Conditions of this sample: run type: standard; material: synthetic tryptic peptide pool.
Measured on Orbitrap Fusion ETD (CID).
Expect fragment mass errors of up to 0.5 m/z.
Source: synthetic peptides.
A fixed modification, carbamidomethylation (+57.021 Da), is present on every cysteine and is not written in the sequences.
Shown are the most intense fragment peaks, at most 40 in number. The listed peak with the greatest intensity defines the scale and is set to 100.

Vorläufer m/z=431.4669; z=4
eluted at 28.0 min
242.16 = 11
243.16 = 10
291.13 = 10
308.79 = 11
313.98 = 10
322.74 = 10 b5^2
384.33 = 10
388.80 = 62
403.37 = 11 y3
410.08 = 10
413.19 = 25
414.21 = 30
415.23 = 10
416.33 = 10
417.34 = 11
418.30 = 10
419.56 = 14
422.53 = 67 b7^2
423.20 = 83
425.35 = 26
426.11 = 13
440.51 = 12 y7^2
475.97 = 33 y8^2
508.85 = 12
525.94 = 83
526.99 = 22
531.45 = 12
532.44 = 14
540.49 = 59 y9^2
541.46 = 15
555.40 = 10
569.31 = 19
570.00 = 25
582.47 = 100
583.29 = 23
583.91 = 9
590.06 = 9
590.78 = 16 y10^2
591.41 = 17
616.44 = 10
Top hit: QHNYTEAFESLQKK, 95%
Modified residues: none
Monoisotopic mass: 1721.8373 Da
Share of listed intensity explained: 22%
Bonds covered: 5 of 13
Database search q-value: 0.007